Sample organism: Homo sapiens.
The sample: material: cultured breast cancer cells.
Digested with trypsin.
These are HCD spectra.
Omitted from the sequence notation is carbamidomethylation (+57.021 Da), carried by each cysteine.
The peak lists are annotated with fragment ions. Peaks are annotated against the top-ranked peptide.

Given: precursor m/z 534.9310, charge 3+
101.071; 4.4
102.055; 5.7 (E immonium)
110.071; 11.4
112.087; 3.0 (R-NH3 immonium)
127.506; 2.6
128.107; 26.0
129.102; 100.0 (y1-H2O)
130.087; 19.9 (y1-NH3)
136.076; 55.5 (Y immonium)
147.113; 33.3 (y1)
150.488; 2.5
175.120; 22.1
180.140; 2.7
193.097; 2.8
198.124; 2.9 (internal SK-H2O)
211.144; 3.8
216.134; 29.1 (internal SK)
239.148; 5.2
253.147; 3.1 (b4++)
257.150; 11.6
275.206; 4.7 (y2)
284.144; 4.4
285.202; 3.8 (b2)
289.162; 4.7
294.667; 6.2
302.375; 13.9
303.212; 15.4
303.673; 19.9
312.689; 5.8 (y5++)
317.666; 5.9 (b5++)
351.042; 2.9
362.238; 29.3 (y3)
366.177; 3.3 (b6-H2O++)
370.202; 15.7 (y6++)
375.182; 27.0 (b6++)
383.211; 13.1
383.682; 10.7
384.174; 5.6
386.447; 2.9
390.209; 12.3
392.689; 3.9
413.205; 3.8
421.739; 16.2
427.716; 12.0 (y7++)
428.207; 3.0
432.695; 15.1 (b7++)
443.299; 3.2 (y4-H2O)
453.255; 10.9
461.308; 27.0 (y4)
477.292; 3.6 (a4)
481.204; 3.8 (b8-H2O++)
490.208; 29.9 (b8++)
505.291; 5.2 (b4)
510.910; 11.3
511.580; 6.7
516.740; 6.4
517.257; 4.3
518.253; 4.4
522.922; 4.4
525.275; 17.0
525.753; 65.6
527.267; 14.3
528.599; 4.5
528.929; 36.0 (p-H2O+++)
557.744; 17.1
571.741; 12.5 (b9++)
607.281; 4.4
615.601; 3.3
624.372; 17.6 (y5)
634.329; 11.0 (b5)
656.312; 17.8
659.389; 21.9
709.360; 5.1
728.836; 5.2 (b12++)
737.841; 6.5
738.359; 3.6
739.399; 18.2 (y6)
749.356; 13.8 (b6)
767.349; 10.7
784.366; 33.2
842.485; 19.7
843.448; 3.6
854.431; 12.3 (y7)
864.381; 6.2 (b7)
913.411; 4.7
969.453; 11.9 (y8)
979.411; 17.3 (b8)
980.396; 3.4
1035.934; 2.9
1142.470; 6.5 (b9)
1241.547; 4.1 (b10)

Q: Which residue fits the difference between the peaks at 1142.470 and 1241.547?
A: Here the gap is 99.077, a match for valine (V) with its residue mass of 99.068.

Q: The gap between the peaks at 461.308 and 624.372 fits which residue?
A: Observed 163.064, residue mass 163.063, matched to tyrosine (Y).

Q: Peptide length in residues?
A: 13 residues in total.

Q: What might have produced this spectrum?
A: RKGYEDDDYVSKK - almost certain, 99%

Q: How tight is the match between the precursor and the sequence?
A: Since the calculated m/z is 534.9301, the error works out to +1.6 ppm.

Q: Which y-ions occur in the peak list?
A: y1, y2, y3, y4, y5, y6, y7 and y8.

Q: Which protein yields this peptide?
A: Cyclin-H (CCNH, P51946), residues 294 to 306.